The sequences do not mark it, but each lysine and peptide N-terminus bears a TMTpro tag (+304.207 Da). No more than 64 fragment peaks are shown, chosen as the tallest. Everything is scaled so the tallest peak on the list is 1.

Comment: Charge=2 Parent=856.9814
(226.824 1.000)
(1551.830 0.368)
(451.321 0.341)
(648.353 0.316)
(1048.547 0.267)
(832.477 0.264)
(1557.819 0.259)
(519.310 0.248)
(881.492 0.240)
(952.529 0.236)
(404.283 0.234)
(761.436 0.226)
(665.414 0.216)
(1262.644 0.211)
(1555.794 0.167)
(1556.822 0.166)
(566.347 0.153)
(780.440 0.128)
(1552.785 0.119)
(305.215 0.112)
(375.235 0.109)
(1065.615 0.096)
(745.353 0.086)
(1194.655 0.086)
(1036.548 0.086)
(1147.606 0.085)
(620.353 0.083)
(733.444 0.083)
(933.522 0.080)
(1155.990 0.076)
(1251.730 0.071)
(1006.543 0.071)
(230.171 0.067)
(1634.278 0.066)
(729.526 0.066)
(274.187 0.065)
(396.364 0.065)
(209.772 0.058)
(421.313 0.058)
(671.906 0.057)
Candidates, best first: {"VDEIATDVDK": "99%"}
Molecular formula: C62[13C]14H127N13[15N]4O26
Precursor error: -0.4 ppm
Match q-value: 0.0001
Measured neutral mass: 1711.948 Da
Ions assigned:
(226.824 1.000) [?]
(1551.830 0.368) [?]
(451.321 0.341) [y1]
(648.353 0.316) [b3]
(1048.547 0.267) [b7]
(832.477 0.264) [b5]
(1557.819 0.259) [?]
(519.310 0.248) [b2]
(881.492 0.240) [y5]
(952.529 0.236) [y6]
(404.283 0.234) [b1]
(761.436 0.226) [b4]
(665.414 0.216) [y3]
(1262.644 0.211) [b9]
(1555.794 0.167) [?]
(1556.822 0.166) [?]
(566.347 0.153) [y2]
(780.440 0.128) [y4]
(1552.785 0.119) [?]
(305.215 0.112) [cleaved tag]
(375.235 0.109) [?]
(1065.615 0.096) [y7]
(745.353 0.086) [?]
(1194.655 0.086) [y8]
(1036.548 0.086) [?]
(1147.606 0.085) [?]
(620.353 0.083) [a3]
(733.444 0.083) [a4]
(933.522 0.080) [b6]
(1155.990 0.076) [?]
(1251.730 0.071) [?]
(1006.543 0.071) [?]
(230.171 0.067) [?]
(1634.278 0.066) [?]
(729.526 0.066) [?]
(274.187 0.065) [?]
(396.364 0.065) [?]
(209.772 0.058) [?]
(421.313 0.058) [?]
(671.906 0.057) [?]

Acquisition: The proteins underwent trypsin digestion. Acquisition was done on Orbitrap Fusion Lumos.